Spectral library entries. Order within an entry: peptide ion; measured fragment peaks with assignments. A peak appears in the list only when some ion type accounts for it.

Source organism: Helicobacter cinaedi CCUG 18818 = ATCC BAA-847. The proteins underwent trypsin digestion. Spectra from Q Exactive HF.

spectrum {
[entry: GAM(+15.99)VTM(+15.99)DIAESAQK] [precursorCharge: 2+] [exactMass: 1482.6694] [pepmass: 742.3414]
      m/z INTENSITY assignment
   129.10    100.00     y1-18
  1208.60     81.40       y11
   258.14     74.85     y2-17
   276.10     73.26        b3
   147.11     61.45        y1
  1109.51     51.82       y10
  1045.52     50.89    y10-64
   633.32     47.22        y6
   257.16     41.36     y2-18
   275.17     40.44        y2
   130.09     39.54     y1-17
   433.24     31.75        y4
  1144.58     29.07    y11-64
   678.32     26.39     y12^2
   861.42     25.83        y8
  1008.47     24.06        y9
   562.28     23.21        y5
   101.07     19.11        a2
   346.21     13.99        y3
}
Reliability: secure, 99%